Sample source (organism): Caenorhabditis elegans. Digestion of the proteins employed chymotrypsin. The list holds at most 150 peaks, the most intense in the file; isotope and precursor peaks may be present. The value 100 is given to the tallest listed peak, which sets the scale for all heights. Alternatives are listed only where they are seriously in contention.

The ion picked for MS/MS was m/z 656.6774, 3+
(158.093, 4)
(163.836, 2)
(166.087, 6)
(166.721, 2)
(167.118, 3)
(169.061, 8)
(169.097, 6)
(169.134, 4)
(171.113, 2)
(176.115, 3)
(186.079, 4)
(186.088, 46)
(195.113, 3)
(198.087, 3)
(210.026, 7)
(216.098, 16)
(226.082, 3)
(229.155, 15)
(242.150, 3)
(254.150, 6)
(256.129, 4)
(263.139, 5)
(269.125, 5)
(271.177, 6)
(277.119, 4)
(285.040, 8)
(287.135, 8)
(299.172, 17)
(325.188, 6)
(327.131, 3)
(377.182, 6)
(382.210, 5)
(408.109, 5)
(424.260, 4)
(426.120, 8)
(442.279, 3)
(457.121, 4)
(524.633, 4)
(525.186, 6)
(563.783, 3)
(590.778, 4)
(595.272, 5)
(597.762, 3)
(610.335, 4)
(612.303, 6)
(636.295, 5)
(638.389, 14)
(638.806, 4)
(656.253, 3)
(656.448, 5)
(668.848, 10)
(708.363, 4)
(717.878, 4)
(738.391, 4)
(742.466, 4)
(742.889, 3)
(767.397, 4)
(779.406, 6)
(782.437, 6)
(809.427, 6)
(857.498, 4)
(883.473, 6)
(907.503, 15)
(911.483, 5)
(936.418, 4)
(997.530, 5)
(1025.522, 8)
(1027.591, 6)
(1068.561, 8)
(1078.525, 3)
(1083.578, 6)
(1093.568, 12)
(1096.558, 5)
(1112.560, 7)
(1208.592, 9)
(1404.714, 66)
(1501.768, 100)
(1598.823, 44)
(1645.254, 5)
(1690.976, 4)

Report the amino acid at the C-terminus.
Phenylalanine, i.e. F.

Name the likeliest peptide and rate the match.
ANIAPPPVDADKASRDALF
ID confidence: 99%

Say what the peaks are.
y1 166.09, y6 708.36, y7 779.41, y8 907.50, y10 1093.57, y11 1208.59, y13 1404.71, y14 1501.77, y15 1598.82, b2 186.09, b3 299.17, b2-17 169.06, a2 158.09, a3 271.18, PP-28 internal 167.12, AP internal 169.10, PP internal 195.11, PPVDAD internal 595.27

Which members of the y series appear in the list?
y1, y6, y7, y8, y10, y11, y13, y14 and y15.

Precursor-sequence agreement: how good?
The m/z calculates to 656.6777, so the error is -0.4 ppm.

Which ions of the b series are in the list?
b2 and b3.